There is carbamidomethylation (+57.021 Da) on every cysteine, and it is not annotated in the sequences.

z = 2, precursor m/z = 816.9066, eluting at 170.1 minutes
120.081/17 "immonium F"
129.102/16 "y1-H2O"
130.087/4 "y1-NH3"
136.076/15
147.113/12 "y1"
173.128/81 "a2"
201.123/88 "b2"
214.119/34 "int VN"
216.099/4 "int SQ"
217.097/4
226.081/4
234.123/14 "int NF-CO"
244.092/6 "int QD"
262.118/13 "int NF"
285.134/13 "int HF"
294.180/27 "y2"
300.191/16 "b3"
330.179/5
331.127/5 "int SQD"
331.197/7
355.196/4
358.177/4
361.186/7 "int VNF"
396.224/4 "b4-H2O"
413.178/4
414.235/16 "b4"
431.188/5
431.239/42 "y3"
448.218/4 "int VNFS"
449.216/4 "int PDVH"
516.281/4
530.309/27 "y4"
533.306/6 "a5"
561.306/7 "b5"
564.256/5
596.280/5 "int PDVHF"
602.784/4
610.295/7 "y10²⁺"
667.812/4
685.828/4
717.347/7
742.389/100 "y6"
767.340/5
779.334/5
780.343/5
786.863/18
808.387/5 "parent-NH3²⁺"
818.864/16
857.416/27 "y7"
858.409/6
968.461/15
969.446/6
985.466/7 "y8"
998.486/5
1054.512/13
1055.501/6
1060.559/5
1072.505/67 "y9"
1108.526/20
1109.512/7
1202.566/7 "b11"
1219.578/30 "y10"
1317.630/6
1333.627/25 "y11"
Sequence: SIVNFSQDPDVHFK (very high, 99%)
Modified residues: none
Formula: C74H109N19O23
Monoisotopic mass: 1631.7944 Da
Precursor mass error: +2.6 ppm
Matched intensity: 77%
Protein match: Clathrin heavy chain 1 (CLTC, Q00610)
Protein positions: 717-730
Organism: Homo sapiens
Measured neutral mass: 1631.799 Da

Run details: The sample derives from Homo sapiens. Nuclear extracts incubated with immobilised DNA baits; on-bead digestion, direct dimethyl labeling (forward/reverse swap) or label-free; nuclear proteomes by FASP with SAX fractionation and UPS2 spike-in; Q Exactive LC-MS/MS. Peptides were fragmented with HCD.